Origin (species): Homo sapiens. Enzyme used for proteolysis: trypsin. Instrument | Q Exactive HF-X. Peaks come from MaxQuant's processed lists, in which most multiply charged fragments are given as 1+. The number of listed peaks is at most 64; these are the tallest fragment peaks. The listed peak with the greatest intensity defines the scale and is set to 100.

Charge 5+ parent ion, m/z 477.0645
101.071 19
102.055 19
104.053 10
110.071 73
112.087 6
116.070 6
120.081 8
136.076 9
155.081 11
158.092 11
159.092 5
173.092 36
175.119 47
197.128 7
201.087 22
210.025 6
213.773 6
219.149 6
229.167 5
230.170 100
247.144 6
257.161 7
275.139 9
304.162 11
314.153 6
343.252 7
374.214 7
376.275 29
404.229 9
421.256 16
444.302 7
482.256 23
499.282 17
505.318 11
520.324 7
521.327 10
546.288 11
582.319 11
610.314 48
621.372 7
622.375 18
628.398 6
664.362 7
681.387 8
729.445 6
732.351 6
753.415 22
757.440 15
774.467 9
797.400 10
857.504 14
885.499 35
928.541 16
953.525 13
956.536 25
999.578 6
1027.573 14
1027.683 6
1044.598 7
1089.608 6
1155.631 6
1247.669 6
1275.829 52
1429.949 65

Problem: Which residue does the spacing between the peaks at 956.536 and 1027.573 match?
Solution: The distance between the peaks is 71.037, which fits the residue mass of alanine (A), 71.037.

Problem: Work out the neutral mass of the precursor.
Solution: Applying (m/z − 1.00728) × 5 yields 2380.286 Da.

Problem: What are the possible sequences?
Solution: [+229.1629]-RLEEQAAQHK[+229.1629]ADIEER (secure)

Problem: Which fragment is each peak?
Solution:
101.071 immonium Q
102.055 immonium E
110.071 immonium H
112.087 immonium R-NH3
158.092 y1-NH3+
175.119 y1+
230.170 intact tag
304.162 y2+
546.288 y4+
628.398 b3+
681.387 internal-HK[+229.1629]AD
729.445 a4+
732.351 y6+
757.440 b4+
857.504 a5+
885.499 b5+
928.541 a6+
956.536 b6+
999.578 a7+
1027.573 b7+
1089.608 y7+
1155.631 b8+

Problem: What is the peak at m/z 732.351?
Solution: The peak at m/z 732.351 is the ion y6+, which here means the last 6 residues (ADIEER), charge 1+.